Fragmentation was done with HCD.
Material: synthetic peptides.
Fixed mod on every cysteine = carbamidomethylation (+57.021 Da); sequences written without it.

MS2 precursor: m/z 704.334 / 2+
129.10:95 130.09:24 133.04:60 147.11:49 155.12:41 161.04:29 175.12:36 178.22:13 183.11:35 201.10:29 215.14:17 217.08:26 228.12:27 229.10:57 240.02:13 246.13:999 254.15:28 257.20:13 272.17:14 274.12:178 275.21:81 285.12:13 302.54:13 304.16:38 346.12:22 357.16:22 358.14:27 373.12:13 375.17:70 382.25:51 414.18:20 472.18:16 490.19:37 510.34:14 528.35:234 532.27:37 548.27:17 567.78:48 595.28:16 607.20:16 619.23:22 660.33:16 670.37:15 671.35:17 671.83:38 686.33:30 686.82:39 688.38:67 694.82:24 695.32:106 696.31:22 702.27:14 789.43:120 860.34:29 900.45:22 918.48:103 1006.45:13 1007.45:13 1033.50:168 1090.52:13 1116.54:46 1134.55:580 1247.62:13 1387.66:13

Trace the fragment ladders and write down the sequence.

Precursor (2+) at m/z 704.334: neutral mass 1406.653 Da.

y series, reading in from the C-terminus, initial value water plus a proton (19.018):
y1 147.11: +128.09 = K
y2 275.21: +128.10 = K
y 528.35: +253.14 = a gap, perhaps P + R
y 688.38: +160.03 = C(+57.02)
y 789.43: +101.05 = T
y 918.48: +129.05 = E
y 1033.50: +115.02 = D
y 1134.55: +101.05 = T
y 1247.62: +113.07 = L/I
Whole peptide (MH+) minus the last y ion: 160.04 = C(+57.02)

b-ion ladder, read starting at the N-terminus, from a single proton (1.007):
b2 274.12: +273.11 = a gap, perhaps C(+57.02) + L/I, or S + W
b3 375.17: +101.05 = T
b4 490.19: +115.02 = D
b5 619.23: +129.04 = E

That gives CLTDETC[253.14 Da]KK; these steps do not settle the rest. Any L could be I.

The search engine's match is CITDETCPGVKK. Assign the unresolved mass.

253.14 Da is PGV, whose residues add up to 253.143.
The whole peptide comes to 1406.653 Da, against 1406.653 measured.

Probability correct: 99%
Interpreted peaks: y1-H2O at 129.10, y1-NH3 at 130.09, a1 at 133.04, y1 at 147.11, internal-IT at 215.14, internal-TD at 217.08, a2 at 246.13, internal-PGV at 254.15, y2-H2O at 257.20, b2 at 274.12, y2 at 275.21, internal-TDE at 346.12, b3-H2O at 357.16, b3 at 375.17, internal-PGVK at 382.25, internal-CPGV at 414.18, b4-H2O at 472.18, b4 at 490.19, y5 at 528.35, y10 2+ at 567.78, b5 at 619.23, y6-NH3 at 671.35, y6 at 688.38, prec-H2O 2+ at 695.32, y7 at 789.43, y8-H2O at 900.45, y8 at 918.48, y9 at 1033.50, y10-H2O at 1116.54, y10 at 1134.55, y11 at 1247.62